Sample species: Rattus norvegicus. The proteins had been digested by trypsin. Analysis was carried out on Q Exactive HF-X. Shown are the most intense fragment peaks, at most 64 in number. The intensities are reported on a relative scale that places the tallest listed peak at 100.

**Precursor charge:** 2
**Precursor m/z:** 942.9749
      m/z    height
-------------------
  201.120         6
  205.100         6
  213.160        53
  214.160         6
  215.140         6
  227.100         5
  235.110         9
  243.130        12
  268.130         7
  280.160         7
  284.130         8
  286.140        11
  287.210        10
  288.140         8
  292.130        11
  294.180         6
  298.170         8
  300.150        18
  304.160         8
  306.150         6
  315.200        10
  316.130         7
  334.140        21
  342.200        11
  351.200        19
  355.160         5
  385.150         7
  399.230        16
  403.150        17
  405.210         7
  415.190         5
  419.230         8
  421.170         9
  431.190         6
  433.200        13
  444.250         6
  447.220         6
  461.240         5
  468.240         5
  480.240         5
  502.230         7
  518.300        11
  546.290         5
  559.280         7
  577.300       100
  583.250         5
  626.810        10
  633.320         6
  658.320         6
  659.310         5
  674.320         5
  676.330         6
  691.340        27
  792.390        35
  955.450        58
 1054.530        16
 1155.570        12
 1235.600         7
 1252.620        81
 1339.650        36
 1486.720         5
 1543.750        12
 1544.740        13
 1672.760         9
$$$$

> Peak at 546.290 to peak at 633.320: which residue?
Delta = 87.030; match: serine (S) (residue mass 87.032).

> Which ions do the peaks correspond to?
| m/z | ion |
|---|---|
| 294.18 | y2 |
| 351.20 | y3 |
| 480.24 | y4 |
| 577.30 | y5 |
| 691.34 | y6 |
| 792.39 | y7 |
| 955.45 | y8 |
| 1054.53 | y9 |
| 1155.57 | y10 |
| 1252.62 | y11 |
| 626.81 | y11++ |
| 1339.65 | y12 |
| 1486.72 | y13 |
| 1543.75 | y14 |
| 1672.76 | y15 |
| 213.16 | b2 |
| 342.20 | b3 |
| 399.23 | b4 |
| 546.29 | b5 |
| 633.32 | b6 |
| 559.28 | y5-H2O |
| 674.32 | y6-NH3 |
| 1235.60 | y11-NH3 |
| 518.30 | a5 |
| 227.10 | int. PE |
| 268.13 | int. SPT-H2O |
| 286.14 | int. SPT |
| 292.13 | int. GFS |
| 316.13 | int. EGF-H2O |
| 334.14 | int. EGF |
| 421.17 | int. EGFS |
| 431.19 | int. PEGF |
| 447.22 | int. IEGF |
| 461.24 | int. PTVY |
| 676.33 | int. PTVYTN |

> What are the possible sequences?
VIEGFSPTVYTNPEGFK
Chance of being right: 99%

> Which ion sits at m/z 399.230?
m/z 399.230, ion b4, the first 4 residues (VIEG), charge 1+.

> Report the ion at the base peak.
The ion at m/z 577.300 is y5, corresponding to the last 5 residues (PEGFK), charge 1+.

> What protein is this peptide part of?
HIG1 domain family, member 2A (Higd2a, F7FGX2), residues 20 to 36; the same sequence is also encoded elsewhere (other genes: 1).